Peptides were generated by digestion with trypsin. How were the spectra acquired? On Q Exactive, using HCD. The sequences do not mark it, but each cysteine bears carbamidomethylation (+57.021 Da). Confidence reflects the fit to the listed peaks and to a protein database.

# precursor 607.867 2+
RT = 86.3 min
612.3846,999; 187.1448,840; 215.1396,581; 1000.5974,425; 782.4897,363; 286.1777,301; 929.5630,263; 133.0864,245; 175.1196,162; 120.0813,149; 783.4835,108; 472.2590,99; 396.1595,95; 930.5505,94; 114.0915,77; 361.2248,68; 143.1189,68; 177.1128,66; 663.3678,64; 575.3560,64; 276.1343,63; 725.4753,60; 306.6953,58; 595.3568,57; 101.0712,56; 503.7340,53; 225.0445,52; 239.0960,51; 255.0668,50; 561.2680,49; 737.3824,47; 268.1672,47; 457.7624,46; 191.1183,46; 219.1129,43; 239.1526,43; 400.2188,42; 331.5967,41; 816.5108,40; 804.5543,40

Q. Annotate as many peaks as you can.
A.
175.12	y1 +R
612.38	y5
306.70	y5 2+
725.48	y6 +I
782.49	y7 +G
929.56	y8 +F
1000.60	y9 +A
215.14	b2 +TL
286.18	b3 +A
595.36	y5-NH3
268.17	b3-H2O
472.26	b5-H2O
187.14	a2
191.12	int AF-CO
219.11	int AF
276.13	int AFG
120.08	F immonium

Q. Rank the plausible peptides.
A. TLAFGIPIINR (prob. 99%)

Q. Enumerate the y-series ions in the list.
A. y1, y5, y6, y7, y8 and y9.

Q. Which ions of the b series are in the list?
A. b2 and b3.